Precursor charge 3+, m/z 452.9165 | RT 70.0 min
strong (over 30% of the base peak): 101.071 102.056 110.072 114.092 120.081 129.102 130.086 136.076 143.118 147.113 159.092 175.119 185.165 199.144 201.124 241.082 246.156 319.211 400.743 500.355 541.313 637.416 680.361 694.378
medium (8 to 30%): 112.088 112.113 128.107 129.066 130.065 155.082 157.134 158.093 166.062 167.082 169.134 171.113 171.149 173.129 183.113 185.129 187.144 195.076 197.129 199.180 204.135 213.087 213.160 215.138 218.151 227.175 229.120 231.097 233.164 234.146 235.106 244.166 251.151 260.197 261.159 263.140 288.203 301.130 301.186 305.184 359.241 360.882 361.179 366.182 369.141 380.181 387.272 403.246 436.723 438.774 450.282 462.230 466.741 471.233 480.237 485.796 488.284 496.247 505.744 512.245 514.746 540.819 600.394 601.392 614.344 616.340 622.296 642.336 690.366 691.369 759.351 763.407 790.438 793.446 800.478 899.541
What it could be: {"EEQAVYHLLVR": "99%"}
Precursor error: +5.8 ppm; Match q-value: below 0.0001; Source protein: Protocadherin Fat 1 (FAT1, Q14517); Residues: 3088-3098; Species: Homo sapiens; Observed mass: 1355.728 Da
Ion assignments: 101.071: Imm-Q; 102.056: a_1; 110.072: Imm-H; 112.088: Imm-R-NH3; 136.076: Imm-Y; 158.093: y_1-NH3; 175.119: y_1; 231.097: a_2; 241.082: b_2-H2O; 319.211: y_5++; 369.141: b_3-H2O; 387.272: y_3; 400.743: y_6++; 450.282: y_7++; 471.233: int(AVYH); 485.796: y_8++; 500.355: y_4; 541.313: y_9-NH3++; 614.344: y_10++; 637.416: y_5; 800.478: y_6; 899.541: y_7

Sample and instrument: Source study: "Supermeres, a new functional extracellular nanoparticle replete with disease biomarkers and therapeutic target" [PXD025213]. The sample comes from Homo sapiens. Protein cleavage by trypsin. Spectra were recorded on Q Exactive Plus using HCD fragmentation.